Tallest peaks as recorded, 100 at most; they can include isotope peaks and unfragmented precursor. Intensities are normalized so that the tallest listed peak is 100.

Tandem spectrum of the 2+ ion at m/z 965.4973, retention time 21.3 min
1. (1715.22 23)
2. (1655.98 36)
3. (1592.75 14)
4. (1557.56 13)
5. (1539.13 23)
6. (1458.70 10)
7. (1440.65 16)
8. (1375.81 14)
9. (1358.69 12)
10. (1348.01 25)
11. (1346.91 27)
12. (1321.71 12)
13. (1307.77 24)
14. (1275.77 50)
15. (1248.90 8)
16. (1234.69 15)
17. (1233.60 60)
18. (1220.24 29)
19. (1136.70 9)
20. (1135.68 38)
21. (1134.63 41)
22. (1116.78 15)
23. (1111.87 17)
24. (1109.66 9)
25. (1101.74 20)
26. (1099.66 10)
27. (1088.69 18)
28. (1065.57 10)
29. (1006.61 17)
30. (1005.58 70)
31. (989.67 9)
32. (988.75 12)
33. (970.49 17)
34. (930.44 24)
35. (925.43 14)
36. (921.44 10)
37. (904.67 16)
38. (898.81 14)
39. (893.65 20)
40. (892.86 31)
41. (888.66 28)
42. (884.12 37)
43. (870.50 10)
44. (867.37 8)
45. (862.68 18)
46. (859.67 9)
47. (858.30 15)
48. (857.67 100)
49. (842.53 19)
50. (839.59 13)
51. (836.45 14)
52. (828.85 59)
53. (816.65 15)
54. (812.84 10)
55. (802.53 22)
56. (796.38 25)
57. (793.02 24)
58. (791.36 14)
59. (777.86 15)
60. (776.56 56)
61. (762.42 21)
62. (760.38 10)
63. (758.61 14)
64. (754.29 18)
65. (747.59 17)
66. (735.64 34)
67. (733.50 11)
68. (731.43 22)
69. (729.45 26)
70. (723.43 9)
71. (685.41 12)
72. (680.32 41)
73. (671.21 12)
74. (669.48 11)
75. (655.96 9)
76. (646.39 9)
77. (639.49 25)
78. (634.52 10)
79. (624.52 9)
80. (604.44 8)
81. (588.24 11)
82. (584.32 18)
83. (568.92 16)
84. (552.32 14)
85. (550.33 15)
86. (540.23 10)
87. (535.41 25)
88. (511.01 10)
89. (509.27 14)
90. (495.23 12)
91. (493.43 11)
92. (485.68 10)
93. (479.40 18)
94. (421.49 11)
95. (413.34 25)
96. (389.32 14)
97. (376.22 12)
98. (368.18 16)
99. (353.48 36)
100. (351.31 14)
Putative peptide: AQQQQLVETQHQHVQK, probability 99%
Modified residues: none; Explained intensity: 30%; Source protein: Ataxin-2 homolog (Atx2, Q8SWR8); Position in protein: 703-718; Residues the ladder does not order: A1-Q5, Q12-V14
Fragment assignments: y_5 639.49; y_6 +H 776.56; y_7 +Q 904.67; y_8 +T 1005.58; y_9 +E 1134.63; y_10 +V 1233.60; y_11 +L 1346.91; b_5 584.32; b_7 +LV 796.38; b_8 +E 925.43; b_14 1655.98; b_14++ 828.85; b_15++ +Q 892.86; y_4-H2O 493.43; b_6-NH3 680.32; a_6 669.48; y_8 isotope 1006.61; y_10 isotope 1234.69; y_11 isotope 1348.01

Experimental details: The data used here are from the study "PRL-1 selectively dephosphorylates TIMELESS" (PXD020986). This one is from Drosophila melanogaster. Sample details: strain: S2; material: cells, immunoprecipitated gel band. The digest was prepared with trypsin. Setup: LTQ Orbitrap Elite, CID. The fragment scans are low resolution (about ±0.5 m/z).